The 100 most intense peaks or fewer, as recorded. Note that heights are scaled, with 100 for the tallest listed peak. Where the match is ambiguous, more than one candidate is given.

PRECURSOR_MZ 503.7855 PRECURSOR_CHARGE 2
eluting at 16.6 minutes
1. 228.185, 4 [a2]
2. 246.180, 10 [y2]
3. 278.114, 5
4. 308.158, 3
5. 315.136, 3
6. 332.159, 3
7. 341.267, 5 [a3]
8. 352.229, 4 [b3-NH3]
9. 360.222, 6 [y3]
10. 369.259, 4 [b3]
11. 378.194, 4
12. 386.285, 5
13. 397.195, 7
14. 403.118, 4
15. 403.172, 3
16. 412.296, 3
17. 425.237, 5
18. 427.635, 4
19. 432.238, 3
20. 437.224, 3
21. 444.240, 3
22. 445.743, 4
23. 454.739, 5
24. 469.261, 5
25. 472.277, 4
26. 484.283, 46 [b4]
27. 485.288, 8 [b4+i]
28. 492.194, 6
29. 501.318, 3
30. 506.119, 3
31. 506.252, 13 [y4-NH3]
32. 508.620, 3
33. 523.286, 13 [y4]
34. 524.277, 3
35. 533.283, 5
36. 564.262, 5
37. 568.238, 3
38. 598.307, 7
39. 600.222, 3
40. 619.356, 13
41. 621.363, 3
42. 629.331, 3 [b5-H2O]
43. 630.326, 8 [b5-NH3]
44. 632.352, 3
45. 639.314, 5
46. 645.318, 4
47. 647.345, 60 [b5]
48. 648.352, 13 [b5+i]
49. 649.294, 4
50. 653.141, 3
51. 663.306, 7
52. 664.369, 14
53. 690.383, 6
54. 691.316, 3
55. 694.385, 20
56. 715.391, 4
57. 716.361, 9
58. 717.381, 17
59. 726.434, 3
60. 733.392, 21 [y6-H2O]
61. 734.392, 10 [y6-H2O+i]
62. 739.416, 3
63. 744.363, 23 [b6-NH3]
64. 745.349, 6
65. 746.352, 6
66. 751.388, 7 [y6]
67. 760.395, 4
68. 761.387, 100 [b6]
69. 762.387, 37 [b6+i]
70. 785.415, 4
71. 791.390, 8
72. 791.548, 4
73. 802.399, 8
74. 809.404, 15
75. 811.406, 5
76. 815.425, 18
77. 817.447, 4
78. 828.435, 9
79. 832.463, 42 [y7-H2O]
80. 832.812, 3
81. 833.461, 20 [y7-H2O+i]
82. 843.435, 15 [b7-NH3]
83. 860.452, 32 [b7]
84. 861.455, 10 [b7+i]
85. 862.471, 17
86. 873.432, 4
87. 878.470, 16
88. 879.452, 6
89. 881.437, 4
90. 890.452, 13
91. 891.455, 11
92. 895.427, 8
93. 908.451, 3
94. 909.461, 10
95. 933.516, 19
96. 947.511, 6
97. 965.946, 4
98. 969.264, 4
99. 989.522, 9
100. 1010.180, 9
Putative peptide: RVIDYNVK - 99%
Modifications: none
Elemental formula: C45H75N13O13
Monoisotopic mass: 1005.5607 Da
Error: -4.3 ppm
Matched intensity: 52%
Cleavages seen: 6 of 7
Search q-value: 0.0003
Order not fixed by the main ion series: R1-V2

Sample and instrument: The protease used was trypsin. Acquisition instrument: timsTOF Pro.